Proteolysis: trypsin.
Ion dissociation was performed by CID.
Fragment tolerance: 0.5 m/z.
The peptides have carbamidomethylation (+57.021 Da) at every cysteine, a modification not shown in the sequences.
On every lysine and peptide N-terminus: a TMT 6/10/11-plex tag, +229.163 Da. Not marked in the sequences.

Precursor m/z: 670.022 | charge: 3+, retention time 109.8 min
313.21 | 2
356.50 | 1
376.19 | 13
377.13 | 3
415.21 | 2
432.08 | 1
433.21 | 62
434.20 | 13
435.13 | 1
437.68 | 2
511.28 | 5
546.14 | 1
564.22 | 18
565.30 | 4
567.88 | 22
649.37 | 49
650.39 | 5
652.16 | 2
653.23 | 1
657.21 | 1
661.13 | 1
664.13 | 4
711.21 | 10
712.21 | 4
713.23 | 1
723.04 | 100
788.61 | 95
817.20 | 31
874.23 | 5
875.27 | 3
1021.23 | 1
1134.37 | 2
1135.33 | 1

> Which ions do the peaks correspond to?
y1 +K = 376.19, y2 +G = 433.21, y3 +M = 564.22, y4 +F = 711.21, b2 +SD = 432.08, b7 = 1021.23, b7 2+ = 511.28, b9 2+ +LY = 649.37, b10 2+ +F = 723.04, b12 2+ +MG = 817.20, y2-H2O = 415.21, y7 2+ or b8 2+ = 567.88, y11 2+ or b11 2+ = 788.61, precursor-H2O 3+ = 664.13, y1 M+1 = 377.13, y2 M+1 = 434.20, y3 M+1 = 565.30, y4 M+1 = 712.21

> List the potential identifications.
{"SDLEEAFLYFMGK": "99%"}

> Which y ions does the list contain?
y1, y2, y3 and y4.